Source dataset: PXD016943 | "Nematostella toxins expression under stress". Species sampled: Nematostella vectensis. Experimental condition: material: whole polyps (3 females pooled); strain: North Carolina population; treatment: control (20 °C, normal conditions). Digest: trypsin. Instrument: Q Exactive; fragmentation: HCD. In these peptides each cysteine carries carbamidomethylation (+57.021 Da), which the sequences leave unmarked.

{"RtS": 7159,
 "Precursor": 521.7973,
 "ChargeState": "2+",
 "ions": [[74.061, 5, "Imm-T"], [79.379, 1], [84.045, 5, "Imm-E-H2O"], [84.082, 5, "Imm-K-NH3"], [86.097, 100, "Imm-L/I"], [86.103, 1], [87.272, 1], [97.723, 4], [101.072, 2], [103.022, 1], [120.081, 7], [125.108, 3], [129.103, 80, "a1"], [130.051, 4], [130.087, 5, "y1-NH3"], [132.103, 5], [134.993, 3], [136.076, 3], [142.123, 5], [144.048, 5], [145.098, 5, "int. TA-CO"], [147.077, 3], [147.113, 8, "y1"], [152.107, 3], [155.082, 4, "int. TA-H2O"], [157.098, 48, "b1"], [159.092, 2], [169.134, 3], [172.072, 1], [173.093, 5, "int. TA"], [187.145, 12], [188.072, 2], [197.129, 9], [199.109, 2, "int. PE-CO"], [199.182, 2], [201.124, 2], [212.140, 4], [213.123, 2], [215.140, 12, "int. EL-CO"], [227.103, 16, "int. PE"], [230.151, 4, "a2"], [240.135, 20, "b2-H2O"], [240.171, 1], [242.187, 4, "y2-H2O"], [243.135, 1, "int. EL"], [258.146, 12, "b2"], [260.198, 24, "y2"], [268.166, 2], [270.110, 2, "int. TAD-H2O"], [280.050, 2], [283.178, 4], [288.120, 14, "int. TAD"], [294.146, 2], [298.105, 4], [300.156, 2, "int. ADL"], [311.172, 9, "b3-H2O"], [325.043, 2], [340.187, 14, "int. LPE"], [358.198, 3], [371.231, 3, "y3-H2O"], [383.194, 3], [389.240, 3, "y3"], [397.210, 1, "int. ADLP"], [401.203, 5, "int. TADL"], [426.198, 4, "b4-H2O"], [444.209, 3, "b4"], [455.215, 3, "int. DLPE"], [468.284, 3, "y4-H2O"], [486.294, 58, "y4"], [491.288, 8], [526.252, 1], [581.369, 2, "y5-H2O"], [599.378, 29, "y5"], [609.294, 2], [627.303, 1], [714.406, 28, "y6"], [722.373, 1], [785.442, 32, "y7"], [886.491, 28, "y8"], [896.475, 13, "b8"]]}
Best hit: [Carbamyl]-LTADLPELK
Certainty: 90%
Could also be: n/a
Modified residues: carbamylation on the N-terminus
Molecular formula: C46H79N11O16
Backbone bonds with an ion: 8 of 8
Observed mass: 1041.580 Da